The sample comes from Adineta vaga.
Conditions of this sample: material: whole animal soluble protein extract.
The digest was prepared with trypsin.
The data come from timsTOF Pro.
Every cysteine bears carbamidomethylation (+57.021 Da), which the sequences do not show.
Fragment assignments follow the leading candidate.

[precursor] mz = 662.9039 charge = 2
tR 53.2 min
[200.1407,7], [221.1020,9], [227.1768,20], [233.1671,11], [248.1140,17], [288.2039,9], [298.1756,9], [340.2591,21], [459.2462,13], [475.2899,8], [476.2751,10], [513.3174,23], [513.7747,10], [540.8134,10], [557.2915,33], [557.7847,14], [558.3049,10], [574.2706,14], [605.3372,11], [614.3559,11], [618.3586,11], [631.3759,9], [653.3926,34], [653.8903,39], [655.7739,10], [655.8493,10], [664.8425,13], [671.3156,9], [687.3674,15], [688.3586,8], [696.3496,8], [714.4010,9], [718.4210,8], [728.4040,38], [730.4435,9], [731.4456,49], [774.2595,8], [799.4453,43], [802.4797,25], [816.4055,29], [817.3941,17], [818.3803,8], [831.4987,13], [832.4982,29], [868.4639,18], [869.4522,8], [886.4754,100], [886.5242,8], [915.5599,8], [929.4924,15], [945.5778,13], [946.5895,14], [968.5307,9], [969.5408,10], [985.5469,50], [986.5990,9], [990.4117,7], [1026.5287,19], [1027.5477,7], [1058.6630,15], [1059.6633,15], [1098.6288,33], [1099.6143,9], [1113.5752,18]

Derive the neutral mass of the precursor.
It comes to 1323.793 Da, via (m/z − 1.00728) × 2.

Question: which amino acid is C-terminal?
Arginine, i.e. R.

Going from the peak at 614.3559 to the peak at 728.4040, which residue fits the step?
Measured gap 114.0481 versus residue mass 114.0429: a match to asparagine (N).

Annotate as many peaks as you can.
288.2039 (y2); 513.3174 (y4); 614.3559 (y5); 728.4040 (y6); 799.4453 (y7); 886.4754 (y8); 985.5469 (y9); 1098.6288 (y10); 227.1768 (b2); 340.2591 (b3); 868.4639 (y8-H2O); 869.4522 (y8-NH3); 968.5307 (y9-NH3); 540.8134 (y10-H2O²⁺); 653.8903 (parent-H2O²⁺); 969.5408 (y9-NH3 isotope)

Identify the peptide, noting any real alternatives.
LILVSANTPQIR 0.99